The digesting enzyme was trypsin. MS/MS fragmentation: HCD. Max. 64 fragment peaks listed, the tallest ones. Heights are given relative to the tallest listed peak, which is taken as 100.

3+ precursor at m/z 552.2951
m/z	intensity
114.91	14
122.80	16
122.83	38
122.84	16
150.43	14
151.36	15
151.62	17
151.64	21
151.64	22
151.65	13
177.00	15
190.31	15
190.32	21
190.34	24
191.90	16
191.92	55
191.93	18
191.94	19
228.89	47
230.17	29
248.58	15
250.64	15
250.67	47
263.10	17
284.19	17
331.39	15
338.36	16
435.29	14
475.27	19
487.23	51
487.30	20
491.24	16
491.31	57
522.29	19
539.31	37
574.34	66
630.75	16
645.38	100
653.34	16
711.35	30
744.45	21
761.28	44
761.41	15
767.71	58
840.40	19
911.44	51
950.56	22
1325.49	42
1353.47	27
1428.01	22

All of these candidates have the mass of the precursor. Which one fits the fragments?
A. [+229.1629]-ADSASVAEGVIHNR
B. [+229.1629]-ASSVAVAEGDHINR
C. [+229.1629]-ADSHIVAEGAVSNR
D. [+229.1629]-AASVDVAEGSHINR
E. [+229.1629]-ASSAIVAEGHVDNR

[+229.1629]-ASSVAVAEGDHINR, option B.

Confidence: 99%
Peak assignments: b5 645.38, b4 574.34, y8 911.44, y4 539.31, y6 711.35, whole tag 230.17, b6 744.45, y7 840.40, b3 475.27